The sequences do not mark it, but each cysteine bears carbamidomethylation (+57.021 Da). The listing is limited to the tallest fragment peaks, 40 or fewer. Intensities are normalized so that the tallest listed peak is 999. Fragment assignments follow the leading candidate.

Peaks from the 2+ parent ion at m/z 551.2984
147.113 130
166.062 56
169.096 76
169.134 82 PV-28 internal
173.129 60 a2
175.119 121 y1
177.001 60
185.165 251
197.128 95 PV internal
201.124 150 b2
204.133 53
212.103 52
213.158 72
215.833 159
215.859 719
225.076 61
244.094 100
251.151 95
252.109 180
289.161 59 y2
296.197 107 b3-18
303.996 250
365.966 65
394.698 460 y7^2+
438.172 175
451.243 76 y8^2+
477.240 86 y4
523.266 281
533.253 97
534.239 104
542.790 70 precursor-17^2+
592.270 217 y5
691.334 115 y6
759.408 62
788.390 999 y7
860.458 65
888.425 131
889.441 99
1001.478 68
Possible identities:
  ISIPVDTSNR (high, 99%)
Modifications: none; Chemical formula: C46H80N14O17; Calculated monoisotopic mass: 1100.5826 Da; Explained intensity: 44%; Source protein: T-complex protein 1 subunit gamma (CCT3, Q3T0K2); Organism: Bos taurus; Precursor neutral mass: 1100.582 Da; Order taken from the database: I1-S2, T7-S8

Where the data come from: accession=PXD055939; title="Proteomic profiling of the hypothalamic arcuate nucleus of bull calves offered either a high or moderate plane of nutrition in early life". Source species: Bos taurus. Recorded for this sample: material: hypothalamic arcuate nucleus. Enzyme: trypsin. Setup: Q Exactive HF, HCD.